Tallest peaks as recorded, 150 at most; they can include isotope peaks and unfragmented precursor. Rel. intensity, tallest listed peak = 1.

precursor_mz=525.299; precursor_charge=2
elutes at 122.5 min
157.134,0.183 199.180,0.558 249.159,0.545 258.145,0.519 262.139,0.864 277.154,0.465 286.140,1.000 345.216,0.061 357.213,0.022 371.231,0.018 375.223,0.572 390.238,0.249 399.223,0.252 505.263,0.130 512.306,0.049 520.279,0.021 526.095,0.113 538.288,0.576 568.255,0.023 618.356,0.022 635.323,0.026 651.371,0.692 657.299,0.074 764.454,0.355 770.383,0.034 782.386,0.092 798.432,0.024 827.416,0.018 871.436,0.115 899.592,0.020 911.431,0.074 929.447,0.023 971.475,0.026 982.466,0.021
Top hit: (fo)-GSLILYLDK
Reliability: leaning, 75%
Could also be: GS(fo)LILYLDK (doubtful, 10%); another sequence or form (doubtful, 15%)
Ion assignments (first sequence): 249.159 (internal LY-CO), 258.145 (a3), 262.139 (y2), 277.154 (internal LY), 286.140 (b3), 357.213 (y3-H2O), 371.231 (a4), 375.223 (y3), 390.238 (internal ILY), 399.223 (b4), 505.263 (internal LYLD), 512.306 (b5), 520.279 (y4-H2O), 538.288 (y4), 651.371 (y5), 764.454 (y6)

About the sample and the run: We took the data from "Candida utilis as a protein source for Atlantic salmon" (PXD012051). Derived from Salmo salar. Recorded for this sample: material: blood plasma. Proteins were subjected to digestion with trypsin. The spectra were recorded on Q Exactive.